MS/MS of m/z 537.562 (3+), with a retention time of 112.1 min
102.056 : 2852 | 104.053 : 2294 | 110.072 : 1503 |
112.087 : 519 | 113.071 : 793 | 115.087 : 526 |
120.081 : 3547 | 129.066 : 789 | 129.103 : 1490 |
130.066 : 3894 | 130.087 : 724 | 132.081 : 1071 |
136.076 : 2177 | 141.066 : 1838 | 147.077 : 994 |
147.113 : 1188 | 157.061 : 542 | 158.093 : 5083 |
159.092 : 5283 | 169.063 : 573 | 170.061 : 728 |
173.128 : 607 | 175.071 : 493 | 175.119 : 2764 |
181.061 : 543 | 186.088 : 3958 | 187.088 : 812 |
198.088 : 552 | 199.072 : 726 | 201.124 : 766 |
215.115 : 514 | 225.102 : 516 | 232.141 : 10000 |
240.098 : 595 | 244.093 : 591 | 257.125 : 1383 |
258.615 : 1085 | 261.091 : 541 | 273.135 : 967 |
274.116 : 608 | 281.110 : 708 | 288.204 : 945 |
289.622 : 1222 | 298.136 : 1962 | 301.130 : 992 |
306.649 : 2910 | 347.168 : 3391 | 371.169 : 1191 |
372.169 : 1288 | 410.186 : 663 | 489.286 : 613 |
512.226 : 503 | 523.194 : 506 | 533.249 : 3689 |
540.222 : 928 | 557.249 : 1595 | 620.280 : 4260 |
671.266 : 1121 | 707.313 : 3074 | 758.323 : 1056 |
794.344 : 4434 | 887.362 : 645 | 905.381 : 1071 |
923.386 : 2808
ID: NAANWMESSSWDGR, 0.99
Formula: C67H95N21O24S
Share of listed intensity explained: 65%
Cleavages seen: 12 of 13
Protein's organism: Homo sapiens
Residues the ladder does not order: N1-A2
Peak labels: imm. E = 102.056; imm. M = 104.053; imm. R-NH3 = 112.087; int SS-CO = 147.077; int SS-H2O = 157.061; a(2) = 158.093; imm. W = 159.092; b(2)-NH3 = 169.063; int SS = 175.071; y(1) = 175.119; b(2) = 186.088; y(2)-NH3 = 215.115; y(2) = 232.141; b(3)-NH3 = 240.098; b(3) = 257.125; y(4)-NH3++ = 258.615; int ME = 261.091; int NW-CO = 273.135; int NW = 301.130; y(3) = 347.168; b(4) = 371.169; int ANW = 372.169; y(4) = 533.249; b(5)-NH3 = 540.222; b(5) = 557.249; y(5) = 620.280; b(6)-NH3 = 671.266; y(6) = 707.313; y(7) = 794.344; y(8)-H2O = 905.381; y(8) = 923.386

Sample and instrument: Organism(s): Homo sapiens. Conditions of this sample: method: Q Exactive, LC-MS/MS. The spectra were recorded with HCD fragmentation.